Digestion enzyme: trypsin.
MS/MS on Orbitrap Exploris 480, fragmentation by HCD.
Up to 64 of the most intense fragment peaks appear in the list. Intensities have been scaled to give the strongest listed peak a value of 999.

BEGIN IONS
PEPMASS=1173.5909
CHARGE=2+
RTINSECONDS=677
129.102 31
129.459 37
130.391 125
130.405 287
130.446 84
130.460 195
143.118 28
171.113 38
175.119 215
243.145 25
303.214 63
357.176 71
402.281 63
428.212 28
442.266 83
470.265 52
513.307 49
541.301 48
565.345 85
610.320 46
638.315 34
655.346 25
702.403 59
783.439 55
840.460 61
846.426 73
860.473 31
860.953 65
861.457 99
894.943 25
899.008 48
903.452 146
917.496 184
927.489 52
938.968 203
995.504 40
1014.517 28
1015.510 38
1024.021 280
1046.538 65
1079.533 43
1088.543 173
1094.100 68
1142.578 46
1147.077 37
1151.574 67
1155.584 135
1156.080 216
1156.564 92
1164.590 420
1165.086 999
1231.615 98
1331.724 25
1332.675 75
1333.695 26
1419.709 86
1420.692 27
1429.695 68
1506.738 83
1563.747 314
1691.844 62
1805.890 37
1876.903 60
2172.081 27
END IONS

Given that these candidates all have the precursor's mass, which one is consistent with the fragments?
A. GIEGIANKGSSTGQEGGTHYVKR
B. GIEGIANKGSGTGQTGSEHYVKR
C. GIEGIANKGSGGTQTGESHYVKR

Option A.

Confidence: firm
Ion assignments:
* 143.118 = a2+
* 171.113 = b2+
* 175.119 = y1+
* 243.145 = int(NK)
* 303.214 = y2+
* 357.176 = b4+
* 402.281 = y3+
* 442.266 = a5+
* 470.265 = b5+
* 513.307 = a6+
* 541.301 = b6+
* 565.345 = y4+
* 638.315 = b7-NH3+
* 655.346 = b7+
* 702.403 = y5+
* 783.439 = b8+
* 840.460 = b9+
* 846.426 = y16++
* 860.473 = y7+
* 894.943 = y17-NH3++
* 903.452 = y17++
* 917.496 = y8+
* 927.489 = b10+
* 938.968 = y18++
* 995.504 = y19++
* 1014.517 = b11+
* 1015.510 = y20-NH3++
* 1024.021 = y20++
* 1046.538 = y9+
* 1079.533 = y21-H2O++
* 1088.543 = y21++
* 1164.590 = p-H2O++
* 1165.086 = p-NH3++
* 1231.615 = y11+
* 1332.675 = y12+
* 1419.709 = y13+
* 1429.695 = b15+
* 1506.738 = y14+
* 1563.747 = y15+
* 1691.844 = y16+
* 1805.890 = y17+
* 1876.903 = y18+
* 2172.081 = b22+